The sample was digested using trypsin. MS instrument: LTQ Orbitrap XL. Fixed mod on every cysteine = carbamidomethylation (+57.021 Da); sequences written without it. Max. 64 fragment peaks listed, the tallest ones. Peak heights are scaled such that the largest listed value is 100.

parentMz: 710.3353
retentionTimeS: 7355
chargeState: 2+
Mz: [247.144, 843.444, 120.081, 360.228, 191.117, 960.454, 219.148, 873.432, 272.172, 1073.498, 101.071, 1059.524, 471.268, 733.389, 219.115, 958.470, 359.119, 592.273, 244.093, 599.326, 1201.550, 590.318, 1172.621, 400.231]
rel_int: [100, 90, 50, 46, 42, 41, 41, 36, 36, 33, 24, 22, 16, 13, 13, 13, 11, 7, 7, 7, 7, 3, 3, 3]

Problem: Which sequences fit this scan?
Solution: AFQDDPFQAQPR (confidence 99%)

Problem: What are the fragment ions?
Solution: y2 = 272.172; y3 = 400.231; y4 = 471.268; y5 = 599.326; y7 = 843.444; y8 = 958.470; y9 = 1073.498; y10 = 1201.550; b2 = 219.115; y10-H2O^2+ = 592.273; a2 = 191.117; internal-QD = 244.093; internal-QDD = 359.119; imm. Q = 101.071; imm. F = 120.081
Probable second peptide in the scan: VFIVSPADGATVDK [z=2] - b2 = 247.144; b3 = 360.228; y6 = 590.318; y9 = 873.432; y11 = 1059.524; y12 = 1172.621